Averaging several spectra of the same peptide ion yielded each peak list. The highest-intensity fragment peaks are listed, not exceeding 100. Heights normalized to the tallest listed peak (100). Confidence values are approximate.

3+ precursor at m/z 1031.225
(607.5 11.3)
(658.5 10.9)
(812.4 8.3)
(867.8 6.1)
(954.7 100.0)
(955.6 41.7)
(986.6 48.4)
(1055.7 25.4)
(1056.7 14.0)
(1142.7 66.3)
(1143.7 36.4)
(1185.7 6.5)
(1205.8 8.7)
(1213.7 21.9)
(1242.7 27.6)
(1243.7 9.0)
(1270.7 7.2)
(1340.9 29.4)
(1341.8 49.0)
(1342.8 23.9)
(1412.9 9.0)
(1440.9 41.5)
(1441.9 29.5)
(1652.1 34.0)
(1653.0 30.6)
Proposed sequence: YGHN(+0.98)GLMLVQVGAVPTIVVSTPQAAEAVLR, high
Elemental formula: C138H227N37O41S
Calculated monoisotopic mass: 3090.6536 Da
Bonds covered: 10 of 29
Taxon: Zea mays
Stretches of unproven order: Y1-V9, Q10-V11, P15-I17, P22-A24, A25-R30
Peak annotations:
ion	m/z
b11^2	607.5
y6	658.5
y9	954.7
y9 13C	955.6
b9	986.6
y10	1055.7
y10 13C	1056.7
y11	1142.7
y11 13C	1143.7
a11	1185.7
b11	1213.7
a12	1242.7
b12	1270.7
y13	1340.9
b13	1341.8
b13 13C	1342.8
a14	1412.9
b14	1440.9
b14 13C	1441.9
y16	1652.1
y16 13C	1653.0

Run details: Organism(s): Zea mays. The fragmentation method was HCD. Fragment masses are of low resolution, good to about 0.5 m/z.